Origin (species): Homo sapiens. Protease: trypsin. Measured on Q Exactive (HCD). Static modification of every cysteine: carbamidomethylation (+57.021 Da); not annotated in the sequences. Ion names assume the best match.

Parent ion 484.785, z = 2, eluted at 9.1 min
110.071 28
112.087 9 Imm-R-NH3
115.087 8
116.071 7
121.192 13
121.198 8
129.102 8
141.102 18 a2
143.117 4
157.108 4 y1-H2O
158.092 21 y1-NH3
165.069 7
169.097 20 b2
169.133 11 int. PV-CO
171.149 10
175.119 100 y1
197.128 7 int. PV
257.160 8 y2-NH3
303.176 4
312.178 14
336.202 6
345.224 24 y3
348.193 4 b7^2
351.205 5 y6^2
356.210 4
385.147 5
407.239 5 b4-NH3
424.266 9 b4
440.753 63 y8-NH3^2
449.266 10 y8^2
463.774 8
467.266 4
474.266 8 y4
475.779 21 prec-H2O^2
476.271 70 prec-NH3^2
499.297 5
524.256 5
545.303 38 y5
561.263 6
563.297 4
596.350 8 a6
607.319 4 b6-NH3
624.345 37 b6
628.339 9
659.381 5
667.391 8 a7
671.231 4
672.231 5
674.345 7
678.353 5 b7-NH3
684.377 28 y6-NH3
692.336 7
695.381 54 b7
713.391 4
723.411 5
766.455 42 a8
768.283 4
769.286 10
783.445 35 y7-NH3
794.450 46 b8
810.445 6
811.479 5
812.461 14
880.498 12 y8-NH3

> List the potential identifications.
APVRAEAVR - high

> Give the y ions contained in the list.
y1, y3, y4, y5, y6 and y8.

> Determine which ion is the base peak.
The ion y1 gives the peak at m/z 175.119; it corresponds to the last residue (R), charge 1+.

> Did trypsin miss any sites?
The number of missed sites is 1: after R4.

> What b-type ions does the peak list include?
b2, b4, b6, b7 and b8.